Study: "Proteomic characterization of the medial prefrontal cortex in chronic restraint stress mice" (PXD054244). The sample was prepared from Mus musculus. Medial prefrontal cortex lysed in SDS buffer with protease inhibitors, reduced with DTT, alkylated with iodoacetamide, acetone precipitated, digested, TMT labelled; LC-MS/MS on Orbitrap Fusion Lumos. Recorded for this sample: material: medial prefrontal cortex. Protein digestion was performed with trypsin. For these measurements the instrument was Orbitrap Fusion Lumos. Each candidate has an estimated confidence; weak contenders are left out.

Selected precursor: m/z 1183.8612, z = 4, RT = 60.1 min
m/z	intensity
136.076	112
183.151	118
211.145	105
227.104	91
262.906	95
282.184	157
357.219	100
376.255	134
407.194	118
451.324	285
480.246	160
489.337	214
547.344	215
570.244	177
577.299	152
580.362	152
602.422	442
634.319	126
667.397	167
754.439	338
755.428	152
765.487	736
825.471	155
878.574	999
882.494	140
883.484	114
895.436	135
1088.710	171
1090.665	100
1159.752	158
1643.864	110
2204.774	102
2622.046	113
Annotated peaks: 451.324 is y1; 580.362 is y2; 667.397 is y3; 754.439 is y4; 825.471 is y5; 882.494 is y6; 376.255 is b1; 489.337 is b2; 602.422 is b3; 765.487 is b4; 878.574 is b5; 1088.710 is b7; 1159.752 is b8; 183.151 is int LP-28; 211.145 is int LP; 227.104 is int PE; 282.184 is int PIA; 407.194 is int PPPD; 480.246 is int PPDAV; 570.244 is int PEVED; 577.299 is int PPPDAV; 136.076 is immonium Y
Call: (+304.21)-ALLYLPIAPEVEDPEENPYGPPPDAVPSSLMDEGASSEK(+304.21) (confidence 0.90)
PTMs: a TMTpro tag on the N-terminus and a TMTpro tag on K39 | Elemental formula: C199[13C]14H329N43[15N]4O71S | Calculated monoisotopic mass: 4731.3650 Da | Matched intensity: 79% | Protein's organism: Mus musculus | Neutral mass: 4731.416 Da | Order taken from the database: P6-I7, P9-E33